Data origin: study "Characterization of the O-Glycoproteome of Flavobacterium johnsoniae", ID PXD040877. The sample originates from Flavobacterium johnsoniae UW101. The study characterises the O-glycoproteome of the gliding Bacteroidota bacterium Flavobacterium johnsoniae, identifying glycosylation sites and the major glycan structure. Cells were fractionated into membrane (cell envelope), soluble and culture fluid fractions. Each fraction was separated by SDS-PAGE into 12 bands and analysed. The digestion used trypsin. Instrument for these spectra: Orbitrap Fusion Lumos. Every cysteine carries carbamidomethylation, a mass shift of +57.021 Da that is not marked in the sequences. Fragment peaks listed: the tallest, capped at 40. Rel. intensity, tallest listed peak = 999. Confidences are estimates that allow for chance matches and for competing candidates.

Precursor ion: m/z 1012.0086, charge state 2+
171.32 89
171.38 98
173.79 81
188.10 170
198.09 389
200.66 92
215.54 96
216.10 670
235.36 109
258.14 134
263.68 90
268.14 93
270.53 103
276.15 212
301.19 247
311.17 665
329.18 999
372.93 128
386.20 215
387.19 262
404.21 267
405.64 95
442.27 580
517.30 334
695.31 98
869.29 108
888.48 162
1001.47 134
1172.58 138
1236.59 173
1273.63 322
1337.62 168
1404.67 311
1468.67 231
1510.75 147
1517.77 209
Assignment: NTIIIMTSNM(+15.99)GSNIIQEK
Assignment confidence: firm, 99%
Also possible: none found
Formula: C84H147N23O30S2
Monoisotopic mass: 2022.0126 Da
Backbone bonds with an ion: 9 of 17
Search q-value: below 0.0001
Source protein: Chaperone protein ClpB (clpB, A5FED1)
Protein positions: 709-726
Observed mass: 2022.003 Da
Fragment ions: 188.10 = a(2), 198.09 = b(2)-H2O, 216.10 = b(2), 258.14 = y(2)-H2O, 276.15 = y(2), 301.19 = a(3), 311.17 = b(3)-H2O, 329.18 = b(3), 386.20 = y(3)-H2O, 387.19 = y(3)-NH3, 404.21 = y(3), 442.27 = b(4), 517.30 = y(4), 888.48 = y(8), 1172.58 = y(11)-CH4SO, 1236.59 = y(11), 1273.63 = y(12)-CH4SO, 1404.67 = y(13)-CH4SO, 1468.67 = y(13), 1517.77 = y(14)-CH4SO